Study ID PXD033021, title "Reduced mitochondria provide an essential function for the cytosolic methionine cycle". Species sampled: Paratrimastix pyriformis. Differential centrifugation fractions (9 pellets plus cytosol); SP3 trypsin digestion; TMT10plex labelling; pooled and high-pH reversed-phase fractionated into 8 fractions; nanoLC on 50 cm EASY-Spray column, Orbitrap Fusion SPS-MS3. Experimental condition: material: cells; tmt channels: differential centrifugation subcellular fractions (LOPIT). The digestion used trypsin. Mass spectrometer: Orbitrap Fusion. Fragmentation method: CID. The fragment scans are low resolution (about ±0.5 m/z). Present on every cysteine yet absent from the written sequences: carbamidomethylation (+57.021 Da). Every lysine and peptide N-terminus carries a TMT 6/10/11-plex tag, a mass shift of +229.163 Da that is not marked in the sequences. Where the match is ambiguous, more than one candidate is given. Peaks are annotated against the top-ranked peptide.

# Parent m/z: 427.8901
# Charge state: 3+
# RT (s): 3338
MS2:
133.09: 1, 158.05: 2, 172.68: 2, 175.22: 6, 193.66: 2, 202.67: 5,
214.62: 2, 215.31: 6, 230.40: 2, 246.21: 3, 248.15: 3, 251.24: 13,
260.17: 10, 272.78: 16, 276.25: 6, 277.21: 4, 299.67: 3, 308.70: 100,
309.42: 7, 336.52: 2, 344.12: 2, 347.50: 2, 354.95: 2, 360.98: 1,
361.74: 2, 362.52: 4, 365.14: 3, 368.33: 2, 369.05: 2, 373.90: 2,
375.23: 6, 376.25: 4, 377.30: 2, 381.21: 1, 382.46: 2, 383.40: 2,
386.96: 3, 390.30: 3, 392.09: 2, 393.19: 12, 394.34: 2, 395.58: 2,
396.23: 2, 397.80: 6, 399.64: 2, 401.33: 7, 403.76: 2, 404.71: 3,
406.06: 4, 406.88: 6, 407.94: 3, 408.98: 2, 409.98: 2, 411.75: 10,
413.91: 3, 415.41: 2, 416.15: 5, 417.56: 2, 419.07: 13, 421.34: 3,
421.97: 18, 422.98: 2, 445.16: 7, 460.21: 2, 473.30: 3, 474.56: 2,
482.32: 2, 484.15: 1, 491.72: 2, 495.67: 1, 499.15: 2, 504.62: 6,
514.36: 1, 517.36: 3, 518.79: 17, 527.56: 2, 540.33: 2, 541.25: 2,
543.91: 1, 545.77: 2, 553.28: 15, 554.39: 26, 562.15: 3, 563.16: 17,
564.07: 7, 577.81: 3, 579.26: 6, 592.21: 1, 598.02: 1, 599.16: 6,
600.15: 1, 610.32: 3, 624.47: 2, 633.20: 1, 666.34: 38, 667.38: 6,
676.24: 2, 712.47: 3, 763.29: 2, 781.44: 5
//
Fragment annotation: 308.70: b3²⁺ | 666.34: y5 | 554.39: b7²⁺ | 421.97: precursor-H2O³⁺ | 518.79: b6²⁺ | 553.28: y4 | 251.24: b2²⁺ | 393.19: y3 | 175.22: y1 | 667.38: y5 13C | 781.44: y6 | 246.21: y2 | 473.30: a2 | 394.34: y3 13C
Candidates, best first:
1) RDDLCFAR: 99%
PTMs: only the fixed ones
Precursor mass error: -1.1 ppm
Bonds covered: 6 of 7
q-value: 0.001
Order not shown by the fragments: R1-D2